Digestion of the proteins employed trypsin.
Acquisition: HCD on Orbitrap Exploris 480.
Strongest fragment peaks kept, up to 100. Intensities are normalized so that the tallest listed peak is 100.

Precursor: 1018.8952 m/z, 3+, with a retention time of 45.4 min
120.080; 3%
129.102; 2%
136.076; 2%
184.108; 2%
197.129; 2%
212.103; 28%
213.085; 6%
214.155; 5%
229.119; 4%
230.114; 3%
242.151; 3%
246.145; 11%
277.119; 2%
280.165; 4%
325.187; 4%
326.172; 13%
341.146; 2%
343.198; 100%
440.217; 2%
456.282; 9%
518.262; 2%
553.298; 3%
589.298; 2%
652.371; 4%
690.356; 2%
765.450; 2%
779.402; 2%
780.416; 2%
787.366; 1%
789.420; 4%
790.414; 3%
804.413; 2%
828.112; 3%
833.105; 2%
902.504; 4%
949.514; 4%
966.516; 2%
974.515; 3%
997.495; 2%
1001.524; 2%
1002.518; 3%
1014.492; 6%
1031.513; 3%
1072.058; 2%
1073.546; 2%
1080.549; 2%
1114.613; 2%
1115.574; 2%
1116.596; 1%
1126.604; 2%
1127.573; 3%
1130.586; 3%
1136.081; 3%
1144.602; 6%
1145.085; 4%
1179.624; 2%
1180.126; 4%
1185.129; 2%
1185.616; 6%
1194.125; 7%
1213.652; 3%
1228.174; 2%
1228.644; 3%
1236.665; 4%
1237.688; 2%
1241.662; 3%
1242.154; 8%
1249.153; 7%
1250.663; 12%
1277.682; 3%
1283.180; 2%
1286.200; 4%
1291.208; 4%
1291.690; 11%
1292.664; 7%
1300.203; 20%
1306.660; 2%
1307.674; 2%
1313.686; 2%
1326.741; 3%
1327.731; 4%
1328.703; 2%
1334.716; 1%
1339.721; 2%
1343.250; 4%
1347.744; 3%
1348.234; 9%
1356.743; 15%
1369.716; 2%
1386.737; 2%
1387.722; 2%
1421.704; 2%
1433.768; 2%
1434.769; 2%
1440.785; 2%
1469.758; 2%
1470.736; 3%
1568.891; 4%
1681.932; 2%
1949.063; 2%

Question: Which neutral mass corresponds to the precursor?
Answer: First m/z − 1.00728, then × 3: 3053.664 Da.

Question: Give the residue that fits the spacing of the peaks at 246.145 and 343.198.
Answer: The gap comes to 97.053. The residue that fits is proline (P), residue mass 97.053.

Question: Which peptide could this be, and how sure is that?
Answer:
1) QIFEANTNLLKNPDVIHPDQVLVIPNL (99%)

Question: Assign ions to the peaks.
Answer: {"imm F": 120.080, "int(NP-CO)": 184.108, "int(NP)": 212.103, "int(PD)": 213.085, "a2": 214.155, "y2-NH3": 229.119, "b2": 242.151, "y2": 246.145, "int(FE)": 277.119, "y3-H2O": 325.187, "y3-NH3": 326.172, "int(PDQ)": 341.146, "y3": 343.198, "int(PDQV)": 440.217, "y4": 456.282, "b4": 518.262, "int(PDQVL)": 553.298, "b5": 589.298, "int(PDQVLV)": 652.371, "b7-NH3": 787.366, "b17++": 974.515, "b9-NH3": 1014.492, "b9": 1031.513, "b19++": 1080.549, "b10-NH3": 1127.573, "b20-NH3++": 1136.081, "b10": 1144.602, "b21-NH3++": 1185.616, "b21++": 1194.125, "b22-H2O++": 1241.662, "b22-NH3++": 1242.154, "b22++": 1250.663, "b23-NH3++": 1291.690, "b23++": 1300.203, "b24-H2O++": 1347.744, "b24-NH3++": 1348.234, "b24++": 1356.743, "b12-NH3": 1369.716, "b12": 1386.737}

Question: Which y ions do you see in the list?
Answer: y2, y3 and y4.

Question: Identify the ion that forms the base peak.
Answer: The signal at m/z 343.198 is annotated y3: the last 3 residues (PNL), charge 1+.